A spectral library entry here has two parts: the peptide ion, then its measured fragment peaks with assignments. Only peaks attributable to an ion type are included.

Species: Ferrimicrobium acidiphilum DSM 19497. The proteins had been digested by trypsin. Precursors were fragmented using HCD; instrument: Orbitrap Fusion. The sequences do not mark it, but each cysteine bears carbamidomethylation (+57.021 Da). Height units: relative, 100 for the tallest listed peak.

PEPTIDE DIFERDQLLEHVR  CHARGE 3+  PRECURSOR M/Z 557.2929
[175.12,2] y(1)
[201.12,43] a(2)
[206.13,2] y(3)(2+)
[215.14,2] internal LE-CO
[229.12,7] b(2)
[243.14,2] internal LE
[274.19,2] y(2)
[411.25,7] y(3)
[439.25,3] y(7)-NH3(2+)
[452.71,2] b(7)(2+)
[481.26,6] y(11)(3+)
[540.29,14] y(4)
[548.25,2] internal FERD
[583.33,4] y(9)(2+)
[647.85,11] y(10)(2+)
[653.38,13] y(5)
[712.87,6] y(11)-NH3(2+)
[721.38,100] y(11)(2+)
[766.46,4] y(6)
[776.36,2] b(6)
[904.42,11] b(7)
[1017.50,10] b(8)
P(correct): 99%

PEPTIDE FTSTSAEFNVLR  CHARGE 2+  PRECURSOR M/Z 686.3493
[120.08,16] imm. F
[171.08,4] internal TS-H2O
[175.12,5] y(1)
[189.09,5] internal TS
[221.13,27] a(2)
[231.11,10] b(2)-H2O
[249.12,23] b(2)
[288.20,5] y(2)
[318.15,13] b(3)-H2O
[419.19,5] b(4)-H2O
[501.32,7] y(4)
[553.29,6] y(10)-H2O(2+)
[648.38,19] y(5)
[677.34,8] precursor-H2O(2+)
[777.43,34] y(6)
[848.46,43] y(7)
[935.49,57] y(8)
[1036.54,35] y(9)
[1105.57,6] y(10)-H2O
[1123.57,100] y(10)
[1224.62,11] y(11)
P(correct): 99%

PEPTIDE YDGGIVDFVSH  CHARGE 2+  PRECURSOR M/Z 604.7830
[136.08,100] imm. Y
[156.08,29] y(1)
[243.11,47] y(2)
[251.10,36] a(2)
[279.10,30] b(2)
[336.12,13] b(3)
[342.18,14] y(3)
[343.16,9] y(6)-H2O(2+)
[362.17,9] internal VDF
[375.13,20] b(4)-H2O
[393.14,24] b(4)
[489.25,23] y(4)
[703.34,72] y(6)
[816.44,15] y(7)
[930.47,49] y(9)
[1045.51,35] y(10)
P(correct): 99%

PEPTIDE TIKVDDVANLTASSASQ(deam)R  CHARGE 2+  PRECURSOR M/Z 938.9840
[175.12,5] y(1)
[187.14,9] a(2)
[442.30,24] b(4)
[549.26,8] y(5)
[636.30,14] y(6)
[672.36,19] b(6)
[707.33,18] y(7)
[771.43,17] b(7)
[808.38,49] y(8)
[831.92,100] y(16)(2+)
[842.47,12] b(8)
[921.47,26] y(9)
[929.98,26] precursor-H2O(2+)
[930.48,38] precursor-NH3(2+)
[956.51,11] b(9)
[1035.51,39] y(10)
[1069.59,8] b(10)
[1106.54,70] y(11)
[1205.61,32] y(12)
[1320.64,38] y(13)
[1435.67,65] y(14)
[1534.74,55] y(15)
P(correct): 90%